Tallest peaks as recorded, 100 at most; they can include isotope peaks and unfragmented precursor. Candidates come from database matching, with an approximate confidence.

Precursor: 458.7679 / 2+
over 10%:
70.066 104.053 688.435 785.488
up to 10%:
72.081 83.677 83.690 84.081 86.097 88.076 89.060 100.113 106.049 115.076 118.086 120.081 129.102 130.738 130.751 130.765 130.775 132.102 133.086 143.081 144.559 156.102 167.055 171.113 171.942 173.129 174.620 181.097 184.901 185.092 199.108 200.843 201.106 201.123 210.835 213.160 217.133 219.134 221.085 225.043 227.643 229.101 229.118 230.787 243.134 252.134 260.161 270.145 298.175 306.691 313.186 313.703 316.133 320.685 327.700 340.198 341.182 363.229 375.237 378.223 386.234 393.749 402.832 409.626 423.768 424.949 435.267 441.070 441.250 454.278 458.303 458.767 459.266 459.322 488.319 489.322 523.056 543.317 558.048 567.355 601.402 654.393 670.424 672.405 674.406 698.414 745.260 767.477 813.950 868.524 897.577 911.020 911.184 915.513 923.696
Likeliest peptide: MPSLLRSI, probability 75%
Measured neutral mass: 915.521 Da
Peak labels: imm P 70.066 | imm L/I 86.097 | imm M 104.053 | y1 132.102 | int PS 185.092 | a2 201.106 | y2-H2O 201.123 | y2 219.134 | b2 229.101 | int PSL 298.175 | b3 316.133 | y3 375.237 | parent^2 458.767 | y4 488.319 | y4+i 489.322 | y5 601.402 | int PSLLRS 654.393 | y6-H2O 670.424 | y6 688.435 | y7-H2O 767.477 | y7 785.488

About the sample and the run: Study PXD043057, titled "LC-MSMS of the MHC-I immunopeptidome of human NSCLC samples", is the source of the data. Organism(s): Homo sapiens. Recorded for this sample: material: lung tumor tissue; clinical group: non-small cell lung carcinoma; extract: MHC class I immunoprecipitation (W6/32), eluted peptides. Digestion enzyme: none used. The instrument in this experiment was orbitrap.